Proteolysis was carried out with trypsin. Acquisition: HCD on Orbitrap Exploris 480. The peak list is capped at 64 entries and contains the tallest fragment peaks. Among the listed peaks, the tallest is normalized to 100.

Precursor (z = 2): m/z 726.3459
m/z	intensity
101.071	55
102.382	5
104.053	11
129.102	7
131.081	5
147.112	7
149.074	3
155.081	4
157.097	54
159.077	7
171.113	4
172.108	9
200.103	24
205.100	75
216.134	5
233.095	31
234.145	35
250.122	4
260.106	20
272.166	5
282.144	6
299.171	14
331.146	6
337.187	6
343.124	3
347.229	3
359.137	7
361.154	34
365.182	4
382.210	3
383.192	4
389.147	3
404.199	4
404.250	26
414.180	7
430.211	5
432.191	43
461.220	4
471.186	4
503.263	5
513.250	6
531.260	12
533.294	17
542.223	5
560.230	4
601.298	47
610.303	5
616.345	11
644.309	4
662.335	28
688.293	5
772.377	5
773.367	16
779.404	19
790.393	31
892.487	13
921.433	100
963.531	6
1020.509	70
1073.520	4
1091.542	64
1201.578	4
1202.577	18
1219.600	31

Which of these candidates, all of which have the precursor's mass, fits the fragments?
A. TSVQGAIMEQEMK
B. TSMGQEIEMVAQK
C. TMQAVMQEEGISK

TMQAVMQEEGISK, candidate C. Compare the matched b and y ions: 1 for A, 1 for B and 17 for C.

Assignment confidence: almost certain, 99%
Fragment annotation: [(101.071, "immonium Q"), (104.053, "immonium M"), (129.102, "y1-H2O"), (147.112, "y1"), (171.113, "internal-AV"), (172.108, "internal-QA-CO"), (200.103, "internal-QA"), (205.100, "a2"), (216.134, "y2-H2O"), (233.095, "b2"), (234.145, "y2"), (260.106, "internal-MQ"), (299.171, "internal-QAV"), (331.146, "internal-MQA"), (347.229, "y3"), (361.154, "b3"), (389.147, "internal-MQE"), (404.199, "a4"), (404.250, "y4"), (414.180, "b4-H2O"), (430.211, "internal-MQAV"), (432.191, "b4"), (461.220, "y8 2+"), (503.263, "a5"), (513.250, "b5-H2O"), (531.260, "b5"), (533.294, "y5"), (601.298, "y11-H2O 2+"), (610.303, "y11 2+"), (662.335, "y6"), (772.377, "y7-H2O"), (773.367, "y7-NH3"), (790.393, "y7"), (921.433, "y8"), (1020.509, "y9"), (1073.520, "y10-H2O"), (1091.542, "y10"), (1201.578, "y11-H2O"), (1202.577, "y11-NH3"), (1219.600, "y11")]
Another precursor seems to contribute: SASDAGALYGSVTPR/2 at m/z 726.36, with b2 159.077, b7 560.230, y6 616.345, y7 779.404, y8 892.487, y9 963.531